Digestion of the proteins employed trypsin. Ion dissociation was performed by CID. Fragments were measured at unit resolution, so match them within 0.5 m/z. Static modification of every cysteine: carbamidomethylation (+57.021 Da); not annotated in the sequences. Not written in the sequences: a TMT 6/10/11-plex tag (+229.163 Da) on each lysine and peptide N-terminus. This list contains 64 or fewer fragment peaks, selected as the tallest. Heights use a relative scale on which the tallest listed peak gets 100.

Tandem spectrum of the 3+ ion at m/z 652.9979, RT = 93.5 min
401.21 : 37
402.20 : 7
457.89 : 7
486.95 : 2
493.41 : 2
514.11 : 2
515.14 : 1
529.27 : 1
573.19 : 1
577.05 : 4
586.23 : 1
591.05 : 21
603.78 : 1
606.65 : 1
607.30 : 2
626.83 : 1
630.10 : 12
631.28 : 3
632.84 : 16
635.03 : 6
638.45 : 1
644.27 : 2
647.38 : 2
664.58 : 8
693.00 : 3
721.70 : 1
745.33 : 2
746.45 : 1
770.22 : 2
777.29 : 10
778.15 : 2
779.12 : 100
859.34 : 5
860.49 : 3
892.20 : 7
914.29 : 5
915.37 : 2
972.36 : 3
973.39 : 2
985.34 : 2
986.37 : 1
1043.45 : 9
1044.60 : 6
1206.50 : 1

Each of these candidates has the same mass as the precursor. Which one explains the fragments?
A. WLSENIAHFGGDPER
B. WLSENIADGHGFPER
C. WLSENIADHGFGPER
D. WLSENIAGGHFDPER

It's A: WLSENIAHFGGDPER. Matched b and y ions by option: 20 for A, 13 for B, 13 for C and 15 for D.

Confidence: almost certain
Interpreted peaks: 401.21 = y3; 402.20 = y3 13C; 457.89 = y8^2+; 493.41 = y9^2+; 529.27 = b2; 573.19 = y5; 591.05 = b8^2+; 630.10 = y6; 631.28 = y6 13C; 664.58 = b9^2+; 693.00 = b10^2+; 745.33 = b4; 746.45 = b4 13C; 777.29 = y7; 778.15 = y7 13C; 779.12 = b12^2+; 859.34 = b5; 860.49 = b5 13C; 914.29 = y8; 915.37 = y8 13C; 972.36 = b6; 973.39 = b6 13C; 985.34 = y9; 986.37 = y9 13C; 1043.45 = b7; 1044.60 = b7 13C